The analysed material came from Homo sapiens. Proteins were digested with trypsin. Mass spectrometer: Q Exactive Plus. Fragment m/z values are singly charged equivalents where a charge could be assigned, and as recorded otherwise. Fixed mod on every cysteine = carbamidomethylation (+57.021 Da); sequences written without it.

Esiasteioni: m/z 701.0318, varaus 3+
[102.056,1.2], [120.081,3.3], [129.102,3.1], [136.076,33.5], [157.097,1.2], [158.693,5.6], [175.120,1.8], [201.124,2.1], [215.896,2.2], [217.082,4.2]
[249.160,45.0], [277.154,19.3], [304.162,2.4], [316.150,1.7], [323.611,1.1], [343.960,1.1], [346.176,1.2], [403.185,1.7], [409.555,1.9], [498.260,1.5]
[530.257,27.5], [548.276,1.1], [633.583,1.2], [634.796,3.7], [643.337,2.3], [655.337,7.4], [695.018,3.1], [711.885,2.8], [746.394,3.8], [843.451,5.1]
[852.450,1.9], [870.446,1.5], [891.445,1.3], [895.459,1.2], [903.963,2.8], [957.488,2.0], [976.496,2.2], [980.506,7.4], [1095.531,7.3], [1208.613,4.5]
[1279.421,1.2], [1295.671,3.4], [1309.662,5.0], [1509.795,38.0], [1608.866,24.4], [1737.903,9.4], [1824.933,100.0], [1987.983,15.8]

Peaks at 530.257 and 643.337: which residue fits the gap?
The difference is 113.080, which corresponds to leucine or isoleucine (L/I), residue mass 113.084.

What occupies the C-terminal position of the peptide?
Arginine, written R.

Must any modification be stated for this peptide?
No modification to report.

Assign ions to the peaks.
y1+ +R	175.120
y2+ +E	304.162
y4+ +PE	530.257
y5+ +I	643.337
y7+ +SL	843.451
y8+ +H	980.506
y9+ +D	1095.531
y9++	548.276
y10+ +I	1208.613
y11+ +T	1309.662
y11++	655.337
y12++ +L	711.885
y13+ +S	1509.795
y14+ +V	1608.866
y15+ +E	1737.903
y16+ +S	1824.933
y17+ +Y	1987.983
b2+ +LY	277.154
y13-H2O++	746.394
y16-H2O++	903.963
b3-H2O+	346.176
a2+	249.160
parent-H2O+++	695.018
SL internal	201.124
SE internal	217.082
SEV internal	316.150
SEVS internal	403.185
E immonium	102.056
Y immonium	136.076

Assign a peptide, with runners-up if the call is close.
1. LYSEVSLTIDHSLIPEER 99%